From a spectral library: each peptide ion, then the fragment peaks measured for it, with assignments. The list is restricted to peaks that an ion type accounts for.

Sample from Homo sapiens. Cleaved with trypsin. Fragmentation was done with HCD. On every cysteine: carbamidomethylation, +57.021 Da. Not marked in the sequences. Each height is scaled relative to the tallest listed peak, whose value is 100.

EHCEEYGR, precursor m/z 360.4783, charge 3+
232.140 : 100 [y2] / 395.203 : 64 [y3]
136.076 : 62 [immonium Y] / 249.098 : 43 [b2-H2O]
102.055 : 29 [a1] / 175.119 : 22 [y1]
267.108 : 21 [b2] / 409.128 : 20 [b3-H2O]
538.174 : 19 [b4-H2O] / 215.113 : 19 [y2-NH3]
158.092 : 16 [y1-NH3] / 506.232 : 16 [y4-H2O]
427.138 : 11 [b3] / 110.071 : 10 [immonium H]
556.177 : 6 [b4] / 524.243 : 6 [y4]
198.104 : 5 [y3++] / 378.177 : 4 [y3-NH3]
667.219 : 4 [b5-H2O] / 290.081 : 3 [int CE]
528.186 : 3 [a4] / 112.087 : 3 [immonium R-NH3]
Estimated probability: 99%

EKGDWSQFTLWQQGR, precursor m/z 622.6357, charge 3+
674.338 : 100 [y5] / 120.081 : 96 [immonium F]
159.092 : 73 [immonium W] / 488.259 : 49 [y4]
787.423 : 38 [y6] / 175.119 : 29 [y1]
888.470 : 28 [y7] / 360.199 : 24 [y3]
471.232 : 19 [y4-NH3] / 101.072 : 19 [immonium Q]
240.135 : 14 [b2-H2O] / 232.141 : 12 [y2]
216.098 : 12 [int SQ] / 187.144 : 11 [int TL-CO]
412.183 : 11 [b4-H2O] / 158.093 : 11 [y1-NH3]
657.316 : 10 [y5-NH3] / 102.056 : 10 [a1]
231.114 : 10 [int FT-H2O] / 470.251 : 9 [y4-H2O]
221.129 : 9 [int FT-CO] / 1035.539 : 9 [y8]
197.129 : 7 [int TL-H2O] / 831.365 : 7 [b7]
598.260 : 7 [b5-H2O] / 249.123 : 6 [int FT]
343.170 : 6 [y3-NH3] / 198.087 : 5 [int SQ-H2O]
215.140 : 5 [int TL] / 813.359 : 5 [b7-H2O]
Estimated probability: 99%